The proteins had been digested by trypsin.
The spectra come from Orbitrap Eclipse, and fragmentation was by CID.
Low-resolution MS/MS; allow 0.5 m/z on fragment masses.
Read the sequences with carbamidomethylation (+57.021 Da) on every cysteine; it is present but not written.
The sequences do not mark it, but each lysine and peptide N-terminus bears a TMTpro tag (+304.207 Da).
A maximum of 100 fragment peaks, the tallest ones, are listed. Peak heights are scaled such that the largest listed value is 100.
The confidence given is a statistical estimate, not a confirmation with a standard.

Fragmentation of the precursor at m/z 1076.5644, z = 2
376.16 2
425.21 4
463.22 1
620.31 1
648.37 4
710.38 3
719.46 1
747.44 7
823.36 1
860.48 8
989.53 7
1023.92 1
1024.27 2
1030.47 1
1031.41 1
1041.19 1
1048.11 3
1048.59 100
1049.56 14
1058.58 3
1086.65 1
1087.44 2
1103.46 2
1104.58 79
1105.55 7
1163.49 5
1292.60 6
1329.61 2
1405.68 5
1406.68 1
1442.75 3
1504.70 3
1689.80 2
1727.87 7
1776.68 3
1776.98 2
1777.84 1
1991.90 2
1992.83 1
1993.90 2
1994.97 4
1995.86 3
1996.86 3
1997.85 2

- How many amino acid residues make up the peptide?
  17 residues in total.

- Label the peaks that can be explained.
  425.21  y3
710.38  y6
823.36  y7
1048.59  y9
1163.49  y10
1292.60  y11
1405.68  y12
1504.70  y13
1776.98  y16
463.22  b2
648.37  b4
747.44  b5
860.48  b6
989.53  b7
1104.58  b8
1329.61  b10
1442.75  b11
1727.87  b14
1030.47  y9-H2O
1086.65  b8-H2O
1049.56  y9 iso1
1105.55  b8 iso1
1406.68  y12 iso1
1777.84  y16 iso1

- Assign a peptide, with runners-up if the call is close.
    ASGQVIEDPQLGLDYSR (99%)

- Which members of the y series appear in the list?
  y3, y6, y7, y9, y10, y11, y12, y13 and y16.

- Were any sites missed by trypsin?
  Missed sites: 0.

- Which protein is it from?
  UPF0336 protein KY5_4769 (KY5_4769, A0A291QE55), residues 67 to 83.